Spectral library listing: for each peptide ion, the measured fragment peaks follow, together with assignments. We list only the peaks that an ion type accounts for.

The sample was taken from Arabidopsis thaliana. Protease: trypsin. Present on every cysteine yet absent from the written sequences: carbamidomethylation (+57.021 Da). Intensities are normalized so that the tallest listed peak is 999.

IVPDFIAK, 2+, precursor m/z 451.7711
* 70.066 ... 236 [imm. P]
* 72.081 ... 210 [imm. V]
* 84.081 ... 57 [imm. K-NH3]
* 86.097 ... 999 [imm. L/I]
* 120.081 ... 94 [imm. F]
* 129.102 ... 142 [y1-H2O]
* 130.086 ... 51 [y1-NH3]
* 147.113 ... 93 [y1]
* 185.091 ... 28 [int. PD-CO]
* 185.165 ... 988 [a2]
* 201.123 ... 33 [y2-NH3]
* 213.087 ... 154 [int. PD]
* 213.159 ... 290 [b2]
* 218.150 ... 85 [y2]
* 331.234 ... 53 [y3]
* 345.694 ... 379 [y6 2+]
* 360.155 ... 338 [int. PDF]
* 473.239 ... 94 [int. PDFI]
* 478.301 ... 123 [y4]
* 544.278 ... 65 [int. PDFIA]
* 593.328 ... 76 [y5]
* 690.381 ... 425 [y6]
Assignment confidence: 99%